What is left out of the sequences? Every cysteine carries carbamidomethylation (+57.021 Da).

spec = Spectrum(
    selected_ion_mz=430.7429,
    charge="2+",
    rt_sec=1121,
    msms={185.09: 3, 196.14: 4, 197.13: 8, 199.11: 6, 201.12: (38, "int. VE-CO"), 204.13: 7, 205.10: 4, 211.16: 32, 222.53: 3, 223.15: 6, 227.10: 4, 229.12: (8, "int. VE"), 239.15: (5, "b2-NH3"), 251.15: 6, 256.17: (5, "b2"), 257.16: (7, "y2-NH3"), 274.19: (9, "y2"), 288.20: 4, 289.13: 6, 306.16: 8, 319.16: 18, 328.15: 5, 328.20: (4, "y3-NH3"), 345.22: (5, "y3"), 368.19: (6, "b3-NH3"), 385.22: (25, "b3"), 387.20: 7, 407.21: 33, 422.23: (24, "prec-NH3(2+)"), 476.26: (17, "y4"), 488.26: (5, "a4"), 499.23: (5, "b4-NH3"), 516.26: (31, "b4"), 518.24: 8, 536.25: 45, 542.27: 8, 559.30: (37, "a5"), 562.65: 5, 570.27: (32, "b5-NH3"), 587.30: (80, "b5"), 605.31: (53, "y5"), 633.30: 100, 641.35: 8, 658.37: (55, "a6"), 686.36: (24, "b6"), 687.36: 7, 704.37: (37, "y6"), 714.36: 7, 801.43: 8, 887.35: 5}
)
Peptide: RVEMAVR
How sure: 99%
Mods: none
Precursor mass error: +1.7 ppm
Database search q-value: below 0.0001
Species: Leishmania mexicana
Measured neutral mass: 859.471 Da
Stretches of unproven order: none

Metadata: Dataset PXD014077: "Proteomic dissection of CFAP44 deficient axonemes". The sample derives from Leishmania mexicana MHOM/GT/2001/U1103. The study asks how loss of the axonemal protein CFAP44 changes the protein composition of the Leishmania mexicana flagellar axoneme. Flagellar skeletons were purified from CFAP44 knockout promastigotes and the parental Cas9 T7 line and compared by label-free quantitative proteomics. Conditions of this sample: strain: MHOM/GT/2001/U1103 Cas9 T7; material: flagellar skeletons (axonemes) of promastigotes; genotype: parental (Cas9 T7); extract: detergent- and salt-insoluble flagellar skeleton fraction. For digestion, trypsin was used. Fragmentation: HCD; instrument: Q Exactive.